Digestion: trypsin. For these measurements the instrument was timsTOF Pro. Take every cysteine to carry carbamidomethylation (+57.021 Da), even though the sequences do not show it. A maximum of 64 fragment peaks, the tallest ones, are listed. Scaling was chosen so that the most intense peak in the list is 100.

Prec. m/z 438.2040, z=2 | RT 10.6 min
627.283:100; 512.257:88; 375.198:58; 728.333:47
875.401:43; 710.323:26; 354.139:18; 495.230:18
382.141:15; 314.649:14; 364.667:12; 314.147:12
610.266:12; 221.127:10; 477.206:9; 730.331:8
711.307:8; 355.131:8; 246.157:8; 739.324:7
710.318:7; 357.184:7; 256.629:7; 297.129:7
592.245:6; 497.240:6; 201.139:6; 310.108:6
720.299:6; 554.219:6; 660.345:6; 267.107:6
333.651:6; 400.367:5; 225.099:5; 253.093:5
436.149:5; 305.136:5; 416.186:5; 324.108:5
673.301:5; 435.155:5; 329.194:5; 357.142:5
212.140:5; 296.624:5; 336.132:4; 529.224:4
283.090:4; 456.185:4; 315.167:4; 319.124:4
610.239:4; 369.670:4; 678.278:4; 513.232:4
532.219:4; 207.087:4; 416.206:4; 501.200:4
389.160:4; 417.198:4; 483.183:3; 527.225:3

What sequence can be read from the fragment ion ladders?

Neutral mass 874.393 Da (precursor m/z 438.2040, 2+).

The y-ion series, read from the C-terminus, with a start of 19.018 (water plus a proton):
y2 246.157: +227.139 = a gap (could be A + R, or L/I + N, or Q + V, in either order)
y3 375.198: +129.041 = E
y4 512.257: +137.059 = H
y5 627.283: +115.026 = D
y6 728.333: +101.050 = T
From the last y ion to the intact peptide (MH+): 147.07 = F

The steps fix FTDHE<227.139>, where a mass stands for residues that they leave open.

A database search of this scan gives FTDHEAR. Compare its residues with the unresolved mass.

227.139: AR, 227.138 by calculation
Peptide mass: 874.393 Da (calculated).

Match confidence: 99%
Annotation: 627.28 [y5]; 512.26 [y4]; 375.20 [y3]; 728.33 [y6]; 875.40 [precursor]; 710.32 [y6-H2O]; 354.14 [int. TDH]; 495.23 [y4-NH3]; 364.67 [y6^2]; 314.15 [y5^2]; 610.27 [y5-NH3]; 221.13 [a2]; 711.31 [y6-NH3]; 246.16 [y2]; 357.18 [y3-H2O]; 256.63 [y4^2]; 267.11 [int. HE]; 225.10 [int. DH-CO]; 253.09 [int. DH]; 305.14 [y5-H2O^2]; 336.13 [int. TDH-H2O]; 501.20 [b4]; 483.18 [int. TDHE]